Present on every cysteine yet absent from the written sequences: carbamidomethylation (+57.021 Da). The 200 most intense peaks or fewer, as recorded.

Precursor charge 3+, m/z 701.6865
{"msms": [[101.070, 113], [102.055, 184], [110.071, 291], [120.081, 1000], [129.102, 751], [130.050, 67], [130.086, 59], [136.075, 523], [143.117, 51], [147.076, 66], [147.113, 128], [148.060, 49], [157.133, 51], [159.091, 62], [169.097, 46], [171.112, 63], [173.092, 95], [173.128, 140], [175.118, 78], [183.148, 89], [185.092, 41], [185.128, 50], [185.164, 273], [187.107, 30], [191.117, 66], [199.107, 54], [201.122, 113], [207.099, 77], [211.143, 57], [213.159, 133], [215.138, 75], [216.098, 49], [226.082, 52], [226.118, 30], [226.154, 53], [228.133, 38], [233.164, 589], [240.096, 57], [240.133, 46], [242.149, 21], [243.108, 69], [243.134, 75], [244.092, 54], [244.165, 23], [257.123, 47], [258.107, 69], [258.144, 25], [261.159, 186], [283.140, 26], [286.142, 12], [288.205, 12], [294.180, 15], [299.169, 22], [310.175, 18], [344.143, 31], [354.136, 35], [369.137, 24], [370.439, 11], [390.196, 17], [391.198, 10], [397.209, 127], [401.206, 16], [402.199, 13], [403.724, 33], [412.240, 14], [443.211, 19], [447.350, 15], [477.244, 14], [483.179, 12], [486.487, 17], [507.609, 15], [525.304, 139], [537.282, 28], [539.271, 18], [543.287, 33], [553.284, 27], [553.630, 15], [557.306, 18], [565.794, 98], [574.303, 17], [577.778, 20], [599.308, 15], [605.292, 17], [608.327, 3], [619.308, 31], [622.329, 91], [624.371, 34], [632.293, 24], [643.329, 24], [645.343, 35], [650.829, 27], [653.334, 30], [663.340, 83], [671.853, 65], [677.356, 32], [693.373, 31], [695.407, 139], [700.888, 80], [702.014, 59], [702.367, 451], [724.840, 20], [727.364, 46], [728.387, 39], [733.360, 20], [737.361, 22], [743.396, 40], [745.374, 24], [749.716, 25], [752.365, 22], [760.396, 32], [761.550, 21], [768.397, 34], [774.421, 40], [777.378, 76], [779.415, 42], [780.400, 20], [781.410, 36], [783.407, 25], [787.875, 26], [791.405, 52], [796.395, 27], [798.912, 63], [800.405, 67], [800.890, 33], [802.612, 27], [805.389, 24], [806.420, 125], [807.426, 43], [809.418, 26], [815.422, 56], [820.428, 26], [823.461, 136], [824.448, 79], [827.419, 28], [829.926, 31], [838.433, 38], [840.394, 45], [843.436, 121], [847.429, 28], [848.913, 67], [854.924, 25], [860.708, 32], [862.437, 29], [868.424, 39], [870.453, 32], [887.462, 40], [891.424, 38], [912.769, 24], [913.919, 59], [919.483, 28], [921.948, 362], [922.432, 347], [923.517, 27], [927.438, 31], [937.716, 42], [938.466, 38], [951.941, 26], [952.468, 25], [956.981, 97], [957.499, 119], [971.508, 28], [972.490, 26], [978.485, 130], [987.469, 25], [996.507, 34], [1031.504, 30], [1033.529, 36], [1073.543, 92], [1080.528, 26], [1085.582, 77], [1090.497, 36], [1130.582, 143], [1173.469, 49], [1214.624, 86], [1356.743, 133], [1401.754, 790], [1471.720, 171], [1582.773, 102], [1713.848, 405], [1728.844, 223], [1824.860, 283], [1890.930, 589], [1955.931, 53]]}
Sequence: FLENQEQEYVQAVKSYK [very high, 99%]
Calculated mass: 2102.0320 Da; Mass error: +2.7 ppm; Backbone bonds with an ion: 15 of 16; Source protein: Annexin A1 (Anxa1, P10107); Residues: 13-29; Protein's organism: Mus musculus
Fragment ions:
101.070,imm. Q
102.055,imm. E
120.081,imm. F
129.102,y1-H2O
130.086,y1-NH3
136.075,imm. Y
143.117,internal AV-CO
147.076,y2-NH3++
147.113,y1
171.112,internal AV
199.107,y3++
215.138,internal LE-CO
216.098,internal EN-CO
226.082,internal EN-H2O
228.133,internal VQ
233.164,a2
240.096,internal QE-H2O
243.108,internal NQ
243.134,internal LE
244.092,internal EN
258.107,internal QE
261.159,b2
299.169,internal VQA
310.175,y2
390.196,b3
391.198,internal YVQ
397.209,y3
403.724,y7-NH3++
412.240,y7++
525.304,y4
599.308,y10-NH3++
624.371,y5
632.293,b5
663.340,y11-NH3++
671.853,y11++
695.407,y6
727.364,y12-H2O++
791.405,y13-H2O++
800.405,y13++
823.461,y7
848.913,y14-NH3++
921.948,y15++
978.485,y16++
1085.582,y9
1214.624,y10
1471.720,y12
1582.773,y13-NH3
1713.848,y14
1824.860,y15-H2O

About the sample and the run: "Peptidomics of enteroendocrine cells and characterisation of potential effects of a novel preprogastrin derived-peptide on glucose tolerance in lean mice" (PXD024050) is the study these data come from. Species sampled: Mus musculus. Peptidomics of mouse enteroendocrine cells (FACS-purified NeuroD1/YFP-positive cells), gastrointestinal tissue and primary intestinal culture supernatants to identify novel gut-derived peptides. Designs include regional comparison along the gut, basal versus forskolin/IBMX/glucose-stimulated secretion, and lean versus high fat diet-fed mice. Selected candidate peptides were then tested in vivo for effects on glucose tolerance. The protein sample was treated with trypsin for digestion. Tandem mass spectra were obtained on Q Exactive.